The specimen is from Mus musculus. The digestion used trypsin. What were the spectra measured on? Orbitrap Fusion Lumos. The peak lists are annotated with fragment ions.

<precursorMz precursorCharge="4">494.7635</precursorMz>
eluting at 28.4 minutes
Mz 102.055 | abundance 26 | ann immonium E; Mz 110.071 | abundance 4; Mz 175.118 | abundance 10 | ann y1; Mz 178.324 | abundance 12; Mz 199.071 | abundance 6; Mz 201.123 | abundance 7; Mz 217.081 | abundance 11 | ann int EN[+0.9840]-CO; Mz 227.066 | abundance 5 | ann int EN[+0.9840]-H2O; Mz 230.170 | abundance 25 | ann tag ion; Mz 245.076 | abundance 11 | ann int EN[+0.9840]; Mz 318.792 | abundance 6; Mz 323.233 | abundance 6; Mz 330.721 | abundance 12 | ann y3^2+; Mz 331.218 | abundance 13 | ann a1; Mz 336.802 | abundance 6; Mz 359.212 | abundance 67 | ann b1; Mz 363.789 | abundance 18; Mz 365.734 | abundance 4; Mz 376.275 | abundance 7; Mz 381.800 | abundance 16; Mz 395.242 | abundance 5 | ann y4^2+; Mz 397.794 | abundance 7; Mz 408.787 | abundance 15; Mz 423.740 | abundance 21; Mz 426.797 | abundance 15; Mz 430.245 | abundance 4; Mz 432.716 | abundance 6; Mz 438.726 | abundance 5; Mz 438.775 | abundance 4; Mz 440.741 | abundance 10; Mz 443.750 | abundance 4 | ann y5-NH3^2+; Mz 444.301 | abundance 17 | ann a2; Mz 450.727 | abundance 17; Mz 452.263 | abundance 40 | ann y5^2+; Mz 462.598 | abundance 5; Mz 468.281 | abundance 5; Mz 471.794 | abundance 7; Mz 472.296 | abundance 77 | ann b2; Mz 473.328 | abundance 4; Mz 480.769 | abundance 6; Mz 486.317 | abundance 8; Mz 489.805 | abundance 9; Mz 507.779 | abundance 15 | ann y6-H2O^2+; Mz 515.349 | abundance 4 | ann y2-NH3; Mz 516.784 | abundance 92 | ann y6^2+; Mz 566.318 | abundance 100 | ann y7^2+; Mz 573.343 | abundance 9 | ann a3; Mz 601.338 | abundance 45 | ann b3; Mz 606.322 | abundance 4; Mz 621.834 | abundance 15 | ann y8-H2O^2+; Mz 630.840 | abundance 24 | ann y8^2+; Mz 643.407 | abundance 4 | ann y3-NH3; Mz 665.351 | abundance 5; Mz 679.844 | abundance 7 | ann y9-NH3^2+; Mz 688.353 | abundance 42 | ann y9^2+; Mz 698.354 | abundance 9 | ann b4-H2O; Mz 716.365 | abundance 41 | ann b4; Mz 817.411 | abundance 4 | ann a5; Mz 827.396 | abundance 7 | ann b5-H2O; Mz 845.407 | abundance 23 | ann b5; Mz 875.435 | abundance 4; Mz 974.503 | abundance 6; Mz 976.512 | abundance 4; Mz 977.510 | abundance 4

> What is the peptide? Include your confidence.
[+229.1629]-ELEN[+0.9840]EVENEQK[+229.1629]R (0.99)

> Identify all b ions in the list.
b1, b2, b3, b4 and b5.